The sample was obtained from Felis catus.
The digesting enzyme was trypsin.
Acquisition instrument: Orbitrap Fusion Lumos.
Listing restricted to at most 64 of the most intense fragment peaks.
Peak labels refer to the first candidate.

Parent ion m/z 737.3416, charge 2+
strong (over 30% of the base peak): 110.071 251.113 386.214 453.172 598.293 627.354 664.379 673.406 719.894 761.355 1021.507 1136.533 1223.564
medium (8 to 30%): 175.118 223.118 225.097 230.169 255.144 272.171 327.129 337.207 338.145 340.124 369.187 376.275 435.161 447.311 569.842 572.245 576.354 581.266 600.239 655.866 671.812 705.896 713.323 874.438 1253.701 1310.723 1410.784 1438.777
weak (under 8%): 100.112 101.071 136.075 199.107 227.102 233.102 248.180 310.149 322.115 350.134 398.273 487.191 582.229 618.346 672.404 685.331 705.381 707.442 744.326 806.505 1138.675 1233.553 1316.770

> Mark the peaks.
175.12 (y1), 272.17 (y2), 386.21 (y3), 598.29 (y5), 761.36 (y6), 874.44 (y7), 1021.51 (y8), 1136.53 (y9), 1223.56 (y10), 251.11 (b2), 338.15 (b3), 453.17 (b4), 600.24 (b5), 713.32 (b6), 255.14 (y2-NH3), 369.19 (y3-NH3), 581.27 (y5-NH3), 744.33 (y6-NH3), 671.81 (y11-H2O^2), 233.10 (b2-H2O), 435.16 (b4-H2O), 582.23 (b5-H2O), 223.12 (a2), 310.15 (a3), 572.25 (a5), 685.33 (a6), 225.10 (int HS), 322.12 (int HSD-H2O), 327.13 (int PDN), 340.12 (int HSD), 350.13 (int SDF), 487.19 (int HSDF), 110.07 (H immonium), 136.08 (Y immonium)

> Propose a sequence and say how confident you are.
1. (ac)-AHSDFLYPDNPR - 99%

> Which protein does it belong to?
Single-pass membrane protein with coiled-coil domains 3 (SMCO3, A0ABI7ZVH3), residues 2 to 13.

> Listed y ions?
y1, y2, y3, y5, y6, y7, y8, y9 and y10.

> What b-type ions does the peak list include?
b2, b3, b4, b5 and b6.

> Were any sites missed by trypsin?
No missed sites.